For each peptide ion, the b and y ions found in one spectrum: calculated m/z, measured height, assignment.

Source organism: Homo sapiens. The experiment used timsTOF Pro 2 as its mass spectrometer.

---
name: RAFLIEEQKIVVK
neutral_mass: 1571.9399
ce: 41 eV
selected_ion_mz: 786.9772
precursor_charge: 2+
ms2:
  - mz: 246.181
    intensity: 707
    ion: "y2"
  - mz: 345.250
    intensity: 1000
    ion: "y3"
  - mz: 375.214
    intensity: 473
    ion: "b3"
  - mz: 458.334
    intensity: 267
    ion: "y4"
  - mz: 488.298
    intensity: 480
    ion: "b4"
  - mz: 586.429
    intensity: 60
    ion: "y5"
  - mz: 601.382
    intensity: 520
    ion: "b5"
  - mz: 714.487
    intensity: 307
    ion: "y6"
  - mz: 730.425
    intensity: 653
    ion: "b6"
  - mz: 843.530
    intensity: 333
    ion: "y7"
  - mz: 859.467
    intensity: 500
    ion: "b7"
  - mz: 972.572
    intensity: 247
    ion: "y8"
  - mz: 987.526
    intensity: 460
    ion: "b8"
  - mz: 1085.656
    intensity: 180
    ion: "y9"
  - mz: 1115.621
    intensity: 327
    ion: "b9"
  - mz: 1198.741
    intensity: 293
    ion: "y10"
  - mz: 1228.705
    intensity: 447
    ion: "b10"
  - mz: 1327.773
    intensity: 347
    ion: "b11"
  - mz: 1416.846
    intensity: 493
    ion: "y12"

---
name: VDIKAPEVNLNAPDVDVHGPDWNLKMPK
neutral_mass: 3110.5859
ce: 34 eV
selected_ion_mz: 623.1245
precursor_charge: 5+
ms2:
  - mz: 244.166
    intensity: 481
    ion: "y2"
  - mz: 375.206
    intensity: 283
    ion: "y3"
  - mz: 456.282
    intensity: 208
    ion: "b4"
  - mz: 483.766
    intensity: 392
    ion: "b9++"
  - mz: 503.301
    intensity: 401
    ion: "y4"
  - mz: 527.319
    intensity: 307
    ion: "b5"
  - mz: 593.308
    intensity: 377
    ion: "y10++"
  - mz: 616.385
    intensity: 302
    ion: "y5"
  - mz: 624.372
    intensity: 509
    ion: "b6"
  - mz: 661.837
    intensity: 373
    ion: "y11++"
  - mz: 681.375
    intensity: 387
    ion: "b13++"
  - mz: 711.372
    intensity: 486
    ion: "y12++"
  - mz: 730.428
    intensity: 344
    ion: "y6"
  - mz: 753.414
    intensity: 486
    ion: "b7"
  - mz: 768.885
    intensity: 387
    ion: "y13++"
  - mz: 818.419
    intensity: 552
    ion: "y14++"
  - mz: 852.483
    intensity: 307
    ion: "b8"
  - mz: 875.933
    intensity: 1000
    ion: "y15++"
  - mz: 895.470
    intensity: 245
    ion: "b17++"
  - mz: 916.507
    intensity: 297
    ion: "y7"
  - mz: 924.459
    intensity: 392
    ion: "y16++"
  - mz: 959.978
    intensity: 297
    ion: "y17++"
  - mz: 966.525
    intensity: 618
    ion: "b9"
  - mz: 1016.999
    intensity: 335
    ion: "y18++"
  - mz: 1079.609
    intensity: 52
    ion: "b10"
  - mz: 1128.587
    intensity: 42
    ion: "y9"
  - mz: 1185.609
    intensity: 311
    ion: "y10"
  - mz: 1322.667
    intensity: 52
    ion: "y11"

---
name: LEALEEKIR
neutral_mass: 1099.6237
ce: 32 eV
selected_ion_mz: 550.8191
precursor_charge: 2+
ms2:
  - mz: 243.134
    intensity: 269
    ion: "b2"
  - mz: 314.171
    intensity: 218
    ion: "b3"
  - mz: 416.298
    intensity: 280
    ion: "y3"
  - mz: 545.341
    intensity: 436
    ion: "y4"
  - mz: 674.383
    intensity: 599
    ion: "y5"
  - mz: 685.340
    intensity: 253
    ion: "b6"
  - mz: 787.467
    intensity: 572
    ion: "y6"
  - mz: 813.435
    intensity: 89
    ion: "b7"
  - mz: 858.504
    intensity: 1000
    ion: "y7"
  - mz: 987.547
    intensity: 198
    ion: "y8"

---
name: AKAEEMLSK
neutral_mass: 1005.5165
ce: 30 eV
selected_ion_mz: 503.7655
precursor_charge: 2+
ms2:
  - mz: 234.145
    intensity: 130
    ion: "y2"
  - mz: 347.229
    intensity: 183
    ion: "y3"
  - mz: 400.219
    intensity: 145
    ion: "b4"
  - mz: 478.269
    intensity: 198
    ion: "y4"
  - mz: 529.262
    intensity: 195
    ion: "b5"
  - mz: 607.312
    intensity: 271
    ion: "y5"
  - mz: 660.302
    intensity: 301
    ion: "b6"
  - mz: 736.355
    intensity: 254
    ion: "y6"
  - mz: 773.386
    intensity: 159
    ion: "b7"
  - mz: 807.392
    intensity: 1000
    ion: "y7"
  - mz: 860.418
    intensity: 124
    ion: "b8"
  - mz: 935.487
    intensity: 283
    ion: "y8"